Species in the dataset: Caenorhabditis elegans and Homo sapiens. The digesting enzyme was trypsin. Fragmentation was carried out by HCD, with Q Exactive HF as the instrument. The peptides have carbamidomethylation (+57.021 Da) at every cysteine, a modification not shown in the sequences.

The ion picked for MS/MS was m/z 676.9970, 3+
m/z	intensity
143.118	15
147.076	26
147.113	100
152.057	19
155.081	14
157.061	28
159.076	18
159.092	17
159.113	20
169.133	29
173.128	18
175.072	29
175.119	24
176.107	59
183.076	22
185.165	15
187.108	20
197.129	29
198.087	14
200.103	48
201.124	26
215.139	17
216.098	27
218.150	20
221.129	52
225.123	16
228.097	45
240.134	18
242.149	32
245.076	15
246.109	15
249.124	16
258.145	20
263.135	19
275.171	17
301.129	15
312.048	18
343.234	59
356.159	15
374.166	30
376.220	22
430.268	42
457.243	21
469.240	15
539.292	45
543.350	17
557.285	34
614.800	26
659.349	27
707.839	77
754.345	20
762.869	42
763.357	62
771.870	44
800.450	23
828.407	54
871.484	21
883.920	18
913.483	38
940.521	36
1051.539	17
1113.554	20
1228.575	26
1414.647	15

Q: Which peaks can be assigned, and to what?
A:
147.113	y1 +K
218.150	y2 +A
913.483	y9
457.243	y9^2+
1113.554	y11 +AE
557.285	y11^2+
1228.575	y12 +D
614.800	y12^2+
1414.647	y13 +W
707.839	y13^2+
771.870	y14^2+ +Q
828.407	y15^2+ +L
175.072	b2 +SS
246.109	b3 +A
374.166	b4 +Q
201.124	y2-NH3
762.869	y14-H2O^2+
763.357	y14-NH3^2+
883.920	y16-NH3^2+
157.061	b2-H2O
228.097	b3-H2O
356.159	b4-H2O
469.240	b5-H2O
147.076	a2
155.081	internal-GP
159.076	internal-SA
200.103	internal-AQ
242.149	internal-QL
159.092	Imm-W

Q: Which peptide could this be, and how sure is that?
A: SSAQLQWDAEGPARNEAAK
Confidence: high, 99%

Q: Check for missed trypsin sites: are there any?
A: 1, on the C-terminal side of R14.